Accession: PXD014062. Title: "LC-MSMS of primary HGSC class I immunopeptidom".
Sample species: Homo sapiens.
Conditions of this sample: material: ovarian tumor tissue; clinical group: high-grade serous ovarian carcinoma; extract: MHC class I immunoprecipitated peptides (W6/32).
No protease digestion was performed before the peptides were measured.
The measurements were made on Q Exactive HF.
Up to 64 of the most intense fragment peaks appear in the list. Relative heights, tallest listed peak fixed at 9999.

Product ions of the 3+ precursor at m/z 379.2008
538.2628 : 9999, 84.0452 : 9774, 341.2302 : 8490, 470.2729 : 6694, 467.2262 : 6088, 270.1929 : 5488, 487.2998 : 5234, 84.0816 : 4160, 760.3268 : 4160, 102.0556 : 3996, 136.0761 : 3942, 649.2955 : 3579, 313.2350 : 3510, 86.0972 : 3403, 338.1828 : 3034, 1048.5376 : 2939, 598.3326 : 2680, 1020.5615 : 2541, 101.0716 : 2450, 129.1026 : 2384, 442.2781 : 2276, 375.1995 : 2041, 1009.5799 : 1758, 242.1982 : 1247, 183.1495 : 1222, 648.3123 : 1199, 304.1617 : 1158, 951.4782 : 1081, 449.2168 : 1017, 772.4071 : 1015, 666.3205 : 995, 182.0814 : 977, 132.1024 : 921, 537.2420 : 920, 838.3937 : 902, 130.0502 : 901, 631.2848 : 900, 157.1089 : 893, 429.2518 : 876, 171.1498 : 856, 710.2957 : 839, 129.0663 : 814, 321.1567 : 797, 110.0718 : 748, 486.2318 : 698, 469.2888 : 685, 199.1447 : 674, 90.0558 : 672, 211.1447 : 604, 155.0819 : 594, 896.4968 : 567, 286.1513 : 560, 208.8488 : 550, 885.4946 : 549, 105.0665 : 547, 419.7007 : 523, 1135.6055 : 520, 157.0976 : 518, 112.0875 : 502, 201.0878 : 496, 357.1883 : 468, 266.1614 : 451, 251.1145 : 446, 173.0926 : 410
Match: RLAEQAERY
Estimated probability: 0.99
Modified residues: none
Molecular formula: C48H78N16O16
Monoisotopic mass: 1134.5782 Da
Matched intensity: 64%
Backbone bonds with an ion: 7 of 8
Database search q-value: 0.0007
Precursor neutral mass: 1134.581 Da
Stretches of unproven order: R1-L2
Identified fragments:
  84.0452 imm E-H2O
  86.0972 imm L/I
  101.0716 imm Q
  102.0556 imm E
  112.0875 imm R-NH3
  136.0761 imm Y
  173.0926 int(AE-CO)
  182.0814 y1
  201.0878 int(AE)
  242.1982 a2
  270.1929 b2
  286.1513 int(ER)
  313.2350 a3
  321.1567 y2-NH3
  338.1828 y2
  341.2302 b3
  357.1883 int(AER)
  442.2781 a4
  449.2168 y3-H2O
  467.2262 y3
  470.2729 b4
  538.2628 y4
  598.3326 b5
  648.3123 y5-H2O
  649.2955 y5-NH3
  666.3205 y5